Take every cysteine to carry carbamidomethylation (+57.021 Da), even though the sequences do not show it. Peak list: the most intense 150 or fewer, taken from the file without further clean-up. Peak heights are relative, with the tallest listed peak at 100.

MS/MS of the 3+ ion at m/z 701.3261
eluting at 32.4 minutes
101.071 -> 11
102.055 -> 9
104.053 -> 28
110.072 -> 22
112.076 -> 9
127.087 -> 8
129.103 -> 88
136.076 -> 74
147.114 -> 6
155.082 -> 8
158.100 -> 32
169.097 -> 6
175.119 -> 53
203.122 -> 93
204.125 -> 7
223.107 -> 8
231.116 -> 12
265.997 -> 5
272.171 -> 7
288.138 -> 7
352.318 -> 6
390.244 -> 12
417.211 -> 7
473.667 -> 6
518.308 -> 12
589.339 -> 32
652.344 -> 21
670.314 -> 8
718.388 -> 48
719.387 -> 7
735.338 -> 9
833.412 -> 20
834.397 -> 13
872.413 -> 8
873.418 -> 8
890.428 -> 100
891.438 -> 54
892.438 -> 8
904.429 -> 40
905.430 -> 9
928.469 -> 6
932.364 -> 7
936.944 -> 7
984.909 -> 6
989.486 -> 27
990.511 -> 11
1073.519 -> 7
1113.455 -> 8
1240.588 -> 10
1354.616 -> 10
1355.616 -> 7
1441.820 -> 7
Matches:
  MVGM[Oxidation]GQKDSYVGDEAQSKR | 99%
PTMs: oxidation on M4
Formula: C85H140N26O32S2
Error: -0.2 ppm
Neutral mass: 2100.956 Da
Explained peaks: 175.119 (y1); 390.244 (y3); 518.308 (y4); 589.339 (y5); 718.388 (y6); 833.412 (y7); 417.211 (y7++); 890.428 (y8); 989.486 (y9); 1354.616 (y12); 834.397 (y15++); 231.116 (b2); 288.138 (b3); 1113.455 (b10); 872.413 (y8-H2O); 873.418 (y8-NH3); 203.122 (a2); 101.071 (Q immonium); 102.055 (E immonium); 104.053 (M immonium); 136.076 (Y immonium); 204.125 (a2 iso1); 719.387 (y6 iso1); 891.438 (y8 iso1); 892.438 (y8 iso2); 1355.616 (y12 iso1)

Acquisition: The sample comes from Homo sapiens. Sample details: material: peripheral blood mononuclear cells; treatment: untreated control; extract: nuclear proteins; method: Q Exactive LC-MS/MS. Spectra were acquired by HCD fragmentation.